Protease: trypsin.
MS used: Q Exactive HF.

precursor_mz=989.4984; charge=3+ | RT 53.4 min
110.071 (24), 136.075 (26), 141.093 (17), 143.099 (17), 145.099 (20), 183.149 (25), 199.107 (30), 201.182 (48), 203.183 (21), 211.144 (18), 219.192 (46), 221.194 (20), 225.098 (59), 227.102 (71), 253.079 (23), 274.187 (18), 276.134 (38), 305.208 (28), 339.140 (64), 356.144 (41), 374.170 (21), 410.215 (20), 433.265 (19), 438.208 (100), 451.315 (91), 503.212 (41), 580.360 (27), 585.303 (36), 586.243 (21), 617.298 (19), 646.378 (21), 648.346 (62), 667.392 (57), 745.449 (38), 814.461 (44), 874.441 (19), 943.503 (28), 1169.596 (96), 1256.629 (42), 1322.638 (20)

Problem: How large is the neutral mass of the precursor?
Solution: With 1.00728 as the proton mass, (m/z − 1.00728) × 3 = 2965.473 Da.

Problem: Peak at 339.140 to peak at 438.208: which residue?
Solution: They sit 99.068 apart, and that matches valine (V) (residue mass 99.068).

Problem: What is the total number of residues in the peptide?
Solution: The peptide is 23 residues long.

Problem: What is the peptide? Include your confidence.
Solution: SHNVPLPEFETAFQLSPEEFSEK[+304.2054] - confident

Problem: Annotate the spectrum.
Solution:
451.315 → y1
580.360 → y2
667.392 → y3
814.461 → y4
943.503 → y5
1169.596 → y7
585.303 → y7^2
1256.629 → y8
225.098 → b2
339.140 → b3
438.208 → b4
648.346 → b6
874.441 → b8
1322.638 → b12
617.298 → b11-H2O^2
410.215 → a4
183.149 → internal PL-CO
199.107 → internal PE-CO
211.144 → internal PL
227.102 → internal PE
276.134 → internal FQ
356.144 → internal PEE
374.170 → internal PEF
503.212 → internal PEFE
110.071 → Imm-H

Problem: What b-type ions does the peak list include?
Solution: b2, b3, b4, b6, b8 and b12.

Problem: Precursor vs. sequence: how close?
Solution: The mass error is +2.7 ppm, as the calculated m/z is 989.4957.